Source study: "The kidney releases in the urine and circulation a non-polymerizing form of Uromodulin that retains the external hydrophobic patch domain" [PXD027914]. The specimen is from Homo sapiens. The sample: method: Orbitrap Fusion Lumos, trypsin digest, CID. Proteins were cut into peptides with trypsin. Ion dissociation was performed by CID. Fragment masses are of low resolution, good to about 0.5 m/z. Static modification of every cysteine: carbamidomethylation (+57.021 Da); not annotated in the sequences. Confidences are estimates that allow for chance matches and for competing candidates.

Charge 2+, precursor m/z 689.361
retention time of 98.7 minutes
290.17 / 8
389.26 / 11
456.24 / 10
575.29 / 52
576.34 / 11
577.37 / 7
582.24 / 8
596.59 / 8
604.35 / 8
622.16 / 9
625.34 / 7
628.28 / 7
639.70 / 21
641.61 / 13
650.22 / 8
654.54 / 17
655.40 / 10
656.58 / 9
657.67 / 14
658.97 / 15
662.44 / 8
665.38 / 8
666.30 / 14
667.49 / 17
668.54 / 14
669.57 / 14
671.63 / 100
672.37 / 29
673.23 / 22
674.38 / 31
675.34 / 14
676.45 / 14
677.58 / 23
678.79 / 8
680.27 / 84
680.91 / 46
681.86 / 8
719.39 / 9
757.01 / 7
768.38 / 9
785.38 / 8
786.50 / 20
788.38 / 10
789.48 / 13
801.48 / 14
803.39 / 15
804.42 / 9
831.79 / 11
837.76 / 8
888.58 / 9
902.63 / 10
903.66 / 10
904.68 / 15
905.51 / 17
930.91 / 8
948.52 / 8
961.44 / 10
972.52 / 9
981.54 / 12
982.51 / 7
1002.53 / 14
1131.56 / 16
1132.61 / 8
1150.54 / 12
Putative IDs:
1) VFENSIIWVDR (confidence 99%)
PTMs: none
Theoretical neutral mass: 1376.7089 Da
Bonds covered: 7 of 10
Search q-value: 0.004
Protein: Low-density lipoprotein receptor-related protein 2 (LRP2, P98164)
Observed mass: 1376.707 Da
Peptide ends: one end was not made by the enzyme
Order taken from the database: V1-F2, D10-R11
Labelled peaks:
290.17 / 8 "y2"
389.26 / 11 "y3"
456.24 / 10 "unknown"
575.29 / 52 "y4"
576.34 / 11 "y4 M+1"
577.37 / 7 "unknown"
582.24 / 8 "unknown"
596.59 / 8 "unknown"
604.35 / 8 "unknown"
622.16 / 9 "unknown"
625.34 / 7 "unknown"
628.28 / 7 "unknown"
639.70 / 21 "unknown"
641.61 / 13 "unknown"
650.22 / 8 "unknown"
654.54 / 17 "unknown"
655.40 / 10 "unknown"
656.58 / 9 "unknown"
657.67 / 14 "unknown"
658.97 / 15 "unknown"
662.44 / 8 "unknown"
665.38 / 8 "unknown"
666.30 / 14 "unknown"
667.49 / 17 "unknown"
668.54 / 14 "unknown"
669.57 / 14 "unknown"
671.63 / 100 "unknown"
672.37 / 29 "b6-H2O"
673.23 / 22 "unknown"
674.38 / 31 "unknown"
675.34 / 14 "unknown"
676.45 / 14 "unknown"
677.58 / 23 "unknown"
678.79 / 8 "unknown"
680.27 / 84 "precursor-H2O²⁺"
680.91 / 46 "unknown"
681.86 / 8 "unknown"
719.39 / 9 "unknown"
757.01 / 7 "unknown"
768.38 / 9 "unknown"
785.38 / 8 "b7-H2O"
786.50 / 20 "unknown"
788.38 / 10 "unknown"
789.48 / 13 "unknown"
801.48 / 14 "y6"
803.39 / 15 "b7"
804.42 / 9 "b7 M+1"
831.79 / 11 "unknown"
837.76 / 8 "unknown"
888.58 / 9 "y7"
902.63 / 10 "unknown"
903.66 / 10 "unknown"
904.68 / 15 "unknown"
905.51 / 17 "unknown"
930.91 / 8 "unknown"
948.52 / 8 "unknown"
961.44 / 10 "unknown"
972.52 / 9 "b8-NH3"
981.54 / 12 "unknown"
982.51 / 7 "unknown"
1002.53 / 14 "y8"
1131.56 / 16 "y9"
1132.61 / 8 "y9 M+1"
1150.54 / 12 "unknown"